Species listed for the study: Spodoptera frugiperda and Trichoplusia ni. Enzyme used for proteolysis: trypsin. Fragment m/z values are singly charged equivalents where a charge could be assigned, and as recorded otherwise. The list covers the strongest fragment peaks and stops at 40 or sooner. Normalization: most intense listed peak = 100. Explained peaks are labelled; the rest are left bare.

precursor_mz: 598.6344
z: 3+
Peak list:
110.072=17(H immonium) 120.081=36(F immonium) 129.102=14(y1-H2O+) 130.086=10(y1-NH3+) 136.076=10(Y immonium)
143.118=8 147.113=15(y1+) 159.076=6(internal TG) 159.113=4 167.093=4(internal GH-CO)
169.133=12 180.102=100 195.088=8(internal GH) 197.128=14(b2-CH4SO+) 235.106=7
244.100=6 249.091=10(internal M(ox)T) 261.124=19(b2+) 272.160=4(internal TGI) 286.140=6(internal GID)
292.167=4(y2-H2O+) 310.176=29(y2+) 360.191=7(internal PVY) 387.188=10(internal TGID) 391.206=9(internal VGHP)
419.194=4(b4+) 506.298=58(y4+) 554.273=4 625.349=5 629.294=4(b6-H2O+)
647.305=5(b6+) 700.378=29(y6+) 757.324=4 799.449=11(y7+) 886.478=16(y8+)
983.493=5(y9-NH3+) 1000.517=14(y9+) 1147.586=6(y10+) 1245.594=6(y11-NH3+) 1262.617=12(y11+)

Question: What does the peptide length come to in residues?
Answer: Residue count: 16.

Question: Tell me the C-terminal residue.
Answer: Lysine, i.e. K.

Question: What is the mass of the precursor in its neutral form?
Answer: 1792.881 Da, where the mass equals 3 times (m/z − 1.00728).

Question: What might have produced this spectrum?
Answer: IM(ox)TGIDFNSVGHPVYK - 99%

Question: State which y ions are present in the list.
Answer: y1, y2, y4, y6, y7, y8, y9, y10 and y11.